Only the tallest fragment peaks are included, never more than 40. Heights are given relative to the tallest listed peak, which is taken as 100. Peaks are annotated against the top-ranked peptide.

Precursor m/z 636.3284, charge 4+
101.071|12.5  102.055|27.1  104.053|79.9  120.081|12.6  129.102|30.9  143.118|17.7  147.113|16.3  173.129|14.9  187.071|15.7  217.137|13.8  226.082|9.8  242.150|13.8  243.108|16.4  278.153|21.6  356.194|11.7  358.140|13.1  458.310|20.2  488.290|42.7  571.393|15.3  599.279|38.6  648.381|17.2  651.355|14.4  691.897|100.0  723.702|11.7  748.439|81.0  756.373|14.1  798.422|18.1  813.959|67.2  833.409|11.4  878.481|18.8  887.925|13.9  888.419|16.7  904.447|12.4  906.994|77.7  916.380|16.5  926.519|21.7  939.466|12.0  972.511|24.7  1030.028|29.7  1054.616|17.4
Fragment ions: 147.113 y1 +K, 278.153 y2 +M, 488.290 y4 +PL, 651.355 y5 +Y, 798.422 y6 +F, 926.519 y7 +K, 1054.616 y8 +K, 648.381 y10++ +LQ, 691.897 y11++ +S, 748.439 y12++ +L, 813.959 y13++ +M, 878.481 y14++ +E, 906.994 y15++ +G, 972.511 y16++ +M, 1030.028 y17++ +D, 242.150 b3 +AGL, 356.194 b4 +N, 599.279 b6 +QD, 916.380 b9 +MGE, 129.102 y1-H2O, 101.071 a2, 187.071 internal GE, 243.108 internal NQ, 102.055 imm. E, 104.053 imm. M, 120.081 imm. F
Proposed peptide: AGLNQDMGEMLSLQKKFYPLMK (confidence 99%)
Mods: none; Theoretical neutral mass: 2541.2794 Da; Precursor mass error: +2.0 ppm; Protein: 4-hydroxy-tetrahydrodipicolinate synthase (dapA, B2UMF2); Protein positions: 221-242; Species: Akkermansia muciniphila; Neutral mass: 2541.284 Da; Order not shown by the fragments: A1-L3, L13-Q14, P19-L20

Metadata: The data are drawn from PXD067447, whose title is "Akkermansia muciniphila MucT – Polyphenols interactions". The origin of the sample is Akkermansia muciniphila ATCC BAA-835. Experimental condition: strain: MucT (ATCC BAA-835); material: cells; medium: basal medium; treatment: vehicle control; time: 21 h. enzyme=trypsin. Instrument: Orbitrap Exploris 480 (fragmentation by HCD).